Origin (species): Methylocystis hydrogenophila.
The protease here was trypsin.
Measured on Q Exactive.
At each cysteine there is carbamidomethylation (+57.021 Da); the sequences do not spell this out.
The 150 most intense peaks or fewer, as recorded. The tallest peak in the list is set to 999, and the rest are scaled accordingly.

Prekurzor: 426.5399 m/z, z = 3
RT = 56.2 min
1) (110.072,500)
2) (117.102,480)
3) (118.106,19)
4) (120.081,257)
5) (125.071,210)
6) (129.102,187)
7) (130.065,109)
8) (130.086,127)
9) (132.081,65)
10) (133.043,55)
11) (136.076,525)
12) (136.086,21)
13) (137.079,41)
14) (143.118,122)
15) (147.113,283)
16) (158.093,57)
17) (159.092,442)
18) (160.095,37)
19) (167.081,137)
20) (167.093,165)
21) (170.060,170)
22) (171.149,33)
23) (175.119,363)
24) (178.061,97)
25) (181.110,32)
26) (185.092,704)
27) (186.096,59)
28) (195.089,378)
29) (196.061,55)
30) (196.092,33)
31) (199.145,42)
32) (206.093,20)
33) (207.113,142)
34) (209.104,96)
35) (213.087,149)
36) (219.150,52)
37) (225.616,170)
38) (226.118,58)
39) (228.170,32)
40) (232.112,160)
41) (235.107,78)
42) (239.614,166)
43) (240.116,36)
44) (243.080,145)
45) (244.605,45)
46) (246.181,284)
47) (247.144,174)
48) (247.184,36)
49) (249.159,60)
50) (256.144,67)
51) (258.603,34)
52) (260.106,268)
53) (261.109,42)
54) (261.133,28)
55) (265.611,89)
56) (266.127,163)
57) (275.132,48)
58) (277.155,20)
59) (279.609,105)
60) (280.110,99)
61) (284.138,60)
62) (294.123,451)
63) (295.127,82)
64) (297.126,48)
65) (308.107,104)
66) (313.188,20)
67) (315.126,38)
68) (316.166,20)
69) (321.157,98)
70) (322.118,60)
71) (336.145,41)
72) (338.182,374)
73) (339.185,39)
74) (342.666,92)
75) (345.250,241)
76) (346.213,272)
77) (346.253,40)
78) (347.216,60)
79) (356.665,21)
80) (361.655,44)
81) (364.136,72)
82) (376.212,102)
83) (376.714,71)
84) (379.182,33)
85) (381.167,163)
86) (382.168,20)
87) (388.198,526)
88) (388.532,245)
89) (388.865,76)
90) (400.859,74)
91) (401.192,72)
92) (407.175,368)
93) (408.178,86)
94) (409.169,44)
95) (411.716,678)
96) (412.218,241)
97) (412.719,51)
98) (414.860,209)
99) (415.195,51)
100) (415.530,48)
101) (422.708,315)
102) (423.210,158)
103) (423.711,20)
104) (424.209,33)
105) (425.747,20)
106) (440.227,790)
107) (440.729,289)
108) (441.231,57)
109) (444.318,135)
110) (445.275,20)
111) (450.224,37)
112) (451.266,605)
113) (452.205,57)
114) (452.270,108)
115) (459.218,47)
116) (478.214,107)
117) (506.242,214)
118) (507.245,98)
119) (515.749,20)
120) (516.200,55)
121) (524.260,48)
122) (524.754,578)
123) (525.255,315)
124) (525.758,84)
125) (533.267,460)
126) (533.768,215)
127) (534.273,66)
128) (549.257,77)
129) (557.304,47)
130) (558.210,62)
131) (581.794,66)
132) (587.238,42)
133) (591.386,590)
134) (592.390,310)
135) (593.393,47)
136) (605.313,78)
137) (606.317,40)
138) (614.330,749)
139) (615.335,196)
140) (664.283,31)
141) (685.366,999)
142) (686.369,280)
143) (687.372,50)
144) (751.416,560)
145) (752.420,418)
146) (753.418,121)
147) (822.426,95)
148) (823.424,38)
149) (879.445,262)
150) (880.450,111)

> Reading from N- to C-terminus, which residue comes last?
Arginine (R)

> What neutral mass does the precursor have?
Evaluating 3 × (m/z − 1.00728) gives 1276.598 Da.

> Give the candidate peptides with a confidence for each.
#1 DPWGHAYLYR | 99%

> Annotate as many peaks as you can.
immonium H (110.072) | immonium Y (136.076) | immonium Y M+1 (137.079) | y1-NH3 (158.093) | immonium W (159.092) | immonium W M+1 (160.095) | GH-CO internal (167.093) | y1 (175.119) | HA-CO internal (181.110) | a2 (185.092) | a2 M+1 (186.096) | GH internal (195.089) | GH internal M+1 (196.092) | AY-CO internal (207.113) | HA internal (209.104) | b2 (213.087) | AY internal (235.107) | YL-CO internal (249.159) | PW-CO internal (256.144) | GHA internal (266.127) | YL internal (277.155) | PW internal (284.138) | b5²⁺ (297.126) | y2-NH3 (321.157) | y2 (338.182) | y2 M+1 (339.185) | WGH internal (381.167) | WGH internal M+1 (382.168) | y9³⁺ (388.198) | y9³⁺ M+1 (388.532) | y9³⁺ M+2 (388.865) | y6²⁺ (411.716) | y6²⁺ M+1 (412.218) | y6²⁺ M+2 (412.719) | y7²⁺ (440.227) | y7²⁺ M+1 (440.729) | y7²⁺ M+2 (441.231) | y3 (451.266) | WGHA internal (452.205) | y3 M+1 (452.270) | y8-NH3²⁺ (524.754) | y8-NH3²⁺ M+1 (525.255) | y8-NH3²⁺ M+2 (525.758) | y8²⁺ (533.267) | y8²⁺ M+1 (533.768) | y8²⁺ M+2 (534.273) | PWGHA internal (549.257) | y9²⁺ (581.794) | y4 (614.330) | y4 M+1 (615.335) | b6 (664.283) | y5 (685.366) | y5 M+1 (686.369) | y5 M+2 (687.372) | y6 (822.426) | y6 M+1 (823.424) | y7 (879.445) | y7 M+1 (880.450)